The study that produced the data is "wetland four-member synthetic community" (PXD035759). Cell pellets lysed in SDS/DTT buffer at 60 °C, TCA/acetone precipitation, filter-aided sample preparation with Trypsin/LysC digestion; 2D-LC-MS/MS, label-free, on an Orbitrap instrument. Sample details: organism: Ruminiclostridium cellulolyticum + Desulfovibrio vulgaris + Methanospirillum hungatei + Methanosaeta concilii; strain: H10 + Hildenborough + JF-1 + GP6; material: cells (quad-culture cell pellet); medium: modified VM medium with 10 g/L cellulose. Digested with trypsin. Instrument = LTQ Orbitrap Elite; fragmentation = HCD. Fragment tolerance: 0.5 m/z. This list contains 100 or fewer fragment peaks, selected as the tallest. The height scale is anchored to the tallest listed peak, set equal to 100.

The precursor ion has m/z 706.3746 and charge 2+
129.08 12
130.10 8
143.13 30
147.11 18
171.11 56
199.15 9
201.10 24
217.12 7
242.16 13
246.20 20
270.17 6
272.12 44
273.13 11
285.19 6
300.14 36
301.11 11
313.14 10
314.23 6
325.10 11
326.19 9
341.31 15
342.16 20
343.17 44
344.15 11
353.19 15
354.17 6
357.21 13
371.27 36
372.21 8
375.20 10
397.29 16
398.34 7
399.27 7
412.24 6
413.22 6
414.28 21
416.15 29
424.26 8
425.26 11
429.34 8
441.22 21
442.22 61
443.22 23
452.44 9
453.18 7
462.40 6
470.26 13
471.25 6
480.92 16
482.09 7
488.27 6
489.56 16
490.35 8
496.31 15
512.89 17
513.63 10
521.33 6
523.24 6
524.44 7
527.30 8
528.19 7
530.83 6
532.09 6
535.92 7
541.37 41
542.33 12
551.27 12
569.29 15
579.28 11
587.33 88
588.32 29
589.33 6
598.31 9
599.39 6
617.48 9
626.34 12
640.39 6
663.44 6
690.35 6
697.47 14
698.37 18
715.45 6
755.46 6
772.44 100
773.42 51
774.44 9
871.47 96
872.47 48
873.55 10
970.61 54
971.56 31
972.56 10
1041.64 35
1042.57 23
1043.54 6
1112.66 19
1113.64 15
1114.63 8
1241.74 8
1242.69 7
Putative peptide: VAEAAVVGQPDEVK
Confidence: firm
Not ruled out: none found
Formula: C61H102N16O22 | Monoisotopic mass: 1410.7355 Da | Error: -0.6 ppm | Matched intensity: 63% | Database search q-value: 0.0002 | From protein: Acetate--CoA ligase (acsA, F4BX06) | Measured neutral mass: 1410.735 Da
Assigned peaks:
129.08	y1-H2O
143.13	a2
147.11	y1
171.11	b2
246.20	y2
272.12	a3
300.14	b3
353.19	b4-H2O
357.21	y3-H2O
371.27	b4
372.21	b4 M+1
375.20	y3
414.28	a5
424.26	b5-H2O
442.22	b5
443.22	b5 M+1
521.33	y10^2
523.24	b6-H2O
541.37	b6
542.33	b6 M+1
569.29	y5-H2O
587.33	y5
588.32	y5 M+1
640.39	b7
715.45	y6
755.46	y7-NH3
772.44	y7
773.42	y7 M+1
871.47	y8
872.47	y8 M+1
970.61	y9
971.56	y9 M+1
1041.64	y10
1042.57	y10 M+1
1112.66	y11
1113.64	y11 M+1
1241.74	y12
1242.69	y12 M+1